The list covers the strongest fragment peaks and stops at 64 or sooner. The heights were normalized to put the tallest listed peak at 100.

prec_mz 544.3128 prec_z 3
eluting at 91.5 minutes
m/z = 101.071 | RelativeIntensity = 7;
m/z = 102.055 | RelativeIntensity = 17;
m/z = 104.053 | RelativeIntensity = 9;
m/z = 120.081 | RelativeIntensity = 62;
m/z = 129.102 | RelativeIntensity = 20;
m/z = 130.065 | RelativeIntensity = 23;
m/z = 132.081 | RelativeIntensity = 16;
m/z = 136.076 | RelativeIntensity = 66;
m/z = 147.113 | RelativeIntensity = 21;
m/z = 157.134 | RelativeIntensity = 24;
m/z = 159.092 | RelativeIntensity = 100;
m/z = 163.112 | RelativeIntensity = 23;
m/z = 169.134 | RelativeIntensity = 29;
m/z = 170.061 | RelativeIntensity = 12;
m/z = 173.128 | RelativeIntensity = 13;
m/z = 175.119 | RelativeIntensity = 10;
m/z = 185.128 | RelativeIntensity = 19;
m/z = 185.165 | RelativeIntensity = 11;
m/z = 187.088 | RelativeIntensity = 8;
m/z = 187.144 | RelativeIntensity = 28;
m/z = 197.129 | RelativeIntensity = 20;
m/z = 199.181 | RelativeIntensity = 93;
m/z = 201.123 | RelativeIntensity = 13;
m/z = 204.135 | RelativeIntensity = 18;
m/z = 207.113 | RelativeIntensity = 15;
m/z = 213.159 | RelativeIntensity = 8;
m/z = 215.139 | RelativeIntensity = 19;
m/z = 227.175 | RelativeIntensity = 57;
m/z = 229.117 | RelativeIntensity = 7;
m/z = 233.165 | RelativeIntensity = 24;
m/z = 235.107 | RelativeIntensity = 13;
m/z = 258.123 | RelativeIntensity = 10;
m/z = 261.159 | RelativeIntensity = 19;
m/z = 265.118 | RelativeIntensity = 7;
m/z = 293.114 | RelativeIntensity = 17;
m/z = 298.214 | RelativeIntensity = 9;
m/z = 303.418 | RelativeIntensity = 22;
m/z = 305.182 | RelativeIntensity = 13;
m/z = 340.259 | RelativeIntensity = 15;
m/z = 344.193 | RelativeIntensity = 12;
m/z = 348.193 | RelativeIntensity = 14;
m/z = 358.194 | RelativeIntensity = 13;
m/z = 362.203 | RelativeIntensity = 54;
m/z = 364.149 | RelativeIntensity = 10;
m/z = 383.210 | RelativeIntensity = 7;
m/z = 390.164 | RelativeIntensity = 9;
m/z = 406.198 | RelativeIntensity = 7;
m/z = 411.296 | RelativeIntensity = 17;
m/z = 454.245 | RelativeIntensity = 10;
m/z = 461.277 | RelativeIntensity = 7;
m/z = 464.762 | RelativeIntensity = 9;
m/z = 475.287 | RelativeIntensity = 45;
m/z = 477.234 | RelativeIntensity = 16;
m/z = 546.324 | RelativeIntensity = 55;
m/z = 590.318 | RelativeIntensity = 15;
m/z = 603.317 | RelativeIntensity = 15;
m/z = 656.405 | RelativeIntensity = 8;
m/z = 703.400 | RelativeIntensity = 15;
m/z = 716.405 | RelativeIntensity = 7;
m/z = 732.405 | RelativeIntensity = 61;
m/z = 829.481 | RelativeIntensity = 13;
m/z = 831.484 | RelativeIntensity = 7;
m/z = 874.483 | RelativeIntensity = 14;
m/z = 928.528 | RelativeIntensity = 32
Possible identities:
1. IILAYEPVWAIGTGK 99%
Mods: none; Elemental formula: C79H123N17O20; Monoisotopic mass: 1629.9130 Da; Mass error: +2.2 ppm; Share of listed intensity explained: 70%; Cleavages seen: 11 of 14; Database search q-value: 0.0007; Order not fixed by the main ion series: Y5-E6, P7-V8
Annotated peaks: immonium E (102.055); y1-18 (129.102); immonium Y (136.076); y1 (147.113); internal LA-28 (157.134); immonium W (159.092); internal PV-28 (169.134); internal LA (185.128); internal PV (197.129); a2 (199.181); y2 (204.135); internal AY-28 (207.113); b2 (227.175); internal AY (235.107); internal WA (258.123); internal YE-28 (265.118); internal YE (293.114); internal ILA (298.214); y3 (305.182); b3 (340.259); y4-18 (344.193); internal LAY (348.193); y7-17^2+ (358.194); y4 (362.203); internal AYE (364.149); internal PVW (383.210); internal YEP (390.164); b4 (411.296); internal PVWA (454.245); internal ILAY (461.277); y9^2+ (464.762); y5 (475.287); internal LAYE (477.234); y6 (546.324); b6 (703.400); y7 (732.405); y9 (928.528)

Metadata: Digestion: trypsin. Peptide fragmentation: HCD.